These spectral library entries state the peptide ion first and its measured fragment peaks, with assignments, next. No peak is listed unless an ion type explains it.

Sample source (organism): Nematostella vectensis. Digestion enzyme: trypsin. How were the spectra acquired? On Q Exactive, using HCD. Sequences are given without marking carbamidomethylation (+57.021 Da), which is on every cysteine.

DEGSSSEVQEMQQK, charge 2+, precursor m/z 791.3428
(129.103,55) [y1-H2O]
(130.087,16) [y1-NH3]
(145.062,17) [int GS]
(147.113,35) [y1]
(217.083,82) [a2]
(245.078,100) [b2]
(257.162,15) [y2-H2O]
(258.145,23) [y2-NH3]
(275.172,33) [y2]
(302.100,63) [b3]
(371.121,16) [b4-H2O]
(385.220,26) [y3-H2O]
(386.204,25) [y3-NH3]
(389.131,25) [b4]
(403.229,23) [y3]
(458.154,17) [b5-H2O]
(534.272,63) [y4]
(663.317,45) [y5]
(890.444,60) [y7]
(1019.493,35) [y8]
(1106.519,50) [y9]
(1193.548,48) [y10]
(1194.549,50) [y10 isotope]
(1337.607,25) [y12]
How sure: secure, 99%